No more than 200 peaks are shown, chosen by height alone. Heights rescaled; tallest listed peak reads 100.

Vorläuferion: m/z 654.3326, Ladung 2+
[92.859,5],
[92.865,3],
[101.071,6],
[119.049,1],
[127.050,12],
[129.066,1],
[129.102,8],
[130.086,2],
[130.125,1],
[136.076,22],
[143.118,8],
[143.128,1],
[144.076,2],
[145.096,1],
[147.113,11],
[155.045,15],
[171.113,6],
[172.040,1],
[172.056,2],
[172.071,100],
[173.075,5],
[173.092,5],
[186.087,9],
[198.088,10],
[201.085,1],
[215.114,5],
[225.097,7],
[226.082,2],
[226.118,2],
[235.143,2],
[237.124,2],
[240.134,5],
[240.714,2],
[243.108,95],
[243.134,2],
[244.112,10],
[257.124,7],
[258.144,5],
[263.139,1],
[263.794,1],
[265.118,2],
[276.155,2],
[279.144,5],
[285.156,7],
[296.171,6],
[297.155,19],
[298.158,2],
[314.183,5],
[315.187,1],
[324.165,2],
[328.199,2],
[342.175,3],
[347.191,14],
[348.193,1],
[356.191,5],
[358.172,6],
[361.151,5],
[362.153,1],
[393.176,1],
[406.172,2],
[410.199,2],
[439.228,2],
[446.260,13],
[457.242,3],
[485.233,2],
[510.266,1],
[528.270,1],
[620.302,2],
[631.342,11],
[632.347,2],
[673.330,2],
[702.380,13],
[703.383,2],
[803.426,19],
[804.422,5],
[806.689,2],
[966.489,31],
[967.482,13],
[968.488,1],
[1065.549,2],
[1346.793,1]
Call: GNAVYTAGQVAEK, probability 99%
PTMs: none
Elemental formula: C56H90N16O20
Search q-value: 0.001
What each peak is: 101.071 [imm(Q)] | 129.066 [internal-AG] | 129.102 [y1-H2O] | 130.086 [y1-NH3] | 136.076 [imm(Y)] | 143.118 [internal-AV-CO] | 144.076 [a2] | 145.096 [internal-TA-CO] | 147.113 [y1] | 155.045 [b2-NH3] | 171.113 [internal-AV] | 172.071 [b2] | 173.075 [b2 iso1] | 173.092 [internal-TA] | 186.087 [internal-NA] | 201.085 [internal-AE] | 215.114 [a3] | 225.097 [b3-H2O] | 226.082 [b3-NH3] | 235.143 [internal-VY-CO] | 237.124 [internal-YT-CO] | 243.108 [b3] | 244.112 [b3 iso1] | 257.124 [internal-AGQ] | 258.144 [y2-H2O] | 263.139 [internal-VY] | 265.118 [internal-YT] | 276.155 [y2] | 285.156 [internal-NAV] | 314.183 [a4] | 315.187 [a4 iso1] | 324.165 [b4-H2O] | 342.175 [b4] | 347.191 [y3] | 348.193 [y3 iso1] | 356.191 [internal-AGQV] | 358.172 [internal-TAGQ] | 393.176 [internal-YTAG] | 446.260 [y4] | 631.342 [y6] | 632.347 [y6 iso1] | 702.380 [y7] | 703.383 [y7 iso1] | 803.426 [y8] | 804.422 [y8 iso1] | 966.489 [y9] | 1065.549 [y10]

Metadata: Conditions of this sample: organism: bioreactor microbial community (Methylocystis, Pseudoxanthomonas, Meiothermus); treatment: methane with selenate as electron acceptor. Proteolysis: trypsin. Run on Q Exactive Plus, fragmented with HCD.